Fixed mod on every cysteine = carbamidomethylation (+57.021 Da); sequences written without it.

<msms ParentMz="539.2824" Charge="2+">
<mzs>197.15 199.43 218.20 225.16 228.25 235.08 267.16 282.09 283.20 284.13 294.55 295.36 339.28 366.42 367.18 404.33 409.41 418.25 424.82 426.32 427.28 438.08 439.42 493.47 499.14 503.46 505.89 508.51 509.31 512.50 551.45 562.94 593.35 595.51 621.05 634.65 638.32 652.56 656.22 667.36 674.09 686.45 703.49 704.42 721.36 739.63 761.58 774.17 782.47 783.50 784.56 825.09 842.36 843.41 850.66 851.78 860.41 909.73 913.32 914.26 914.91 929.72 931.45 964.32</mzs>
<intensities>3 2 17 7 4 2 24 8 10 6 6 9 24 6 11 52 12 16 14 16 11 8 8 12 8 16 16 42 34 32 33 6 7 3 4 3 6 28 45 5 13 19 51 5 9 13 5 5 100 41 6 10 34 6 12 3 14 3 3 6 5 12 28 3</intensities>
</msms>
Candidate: (-17.03)-QLNSTFSVAK (confidence 99%)
Elemental formula: C48H76N12O16 | Precursor mass error: +0.0 ppm | Cleavages seen: 8 of 9 | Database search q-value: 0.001 | Protein: SPbeta prophage-derived sublancin-168-processing and transport ATP-binding protein SunT (sunT, P68579) | Location: 377-386 | Protein's organism: Bacillus subtilis
Peak labels:
m/z 404.33: y(4)
m/z 551.45: y(5)
m/z 931.45: b(9)
m/z 652.56: y(6)
m/z 339.28: b(3)
m/z 218.20: y(2)
m/z 426.32: b(4)
m/z 860.41: b(8)
m/z 739.63: y(7)
m/z 409.41: b(4)-NH3
m/z 225.16: b(2)
m/z 761.58: b(7)
m/z 197.15: a(2)

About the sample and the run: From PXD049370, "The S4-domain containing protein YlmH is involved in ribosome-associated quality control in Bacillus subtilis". Taxonomy: Bacillus subtilis subsp. subtilis str. 168. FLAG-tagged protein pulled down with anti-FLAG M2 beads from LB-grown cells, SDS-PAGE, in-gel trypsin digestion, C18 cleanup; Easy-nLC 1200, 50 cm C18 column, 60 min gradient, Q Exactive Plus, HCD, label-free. Sample details: strain: 168; material: cells; medium: LB; extract: anti-FLAG affinity pull-down, in-gel tryptic digest. Cleaved with trypsin. Instrument | Q Exactive Plus. Fragments were measured at unit resolution, so match them within 0.5 m/z.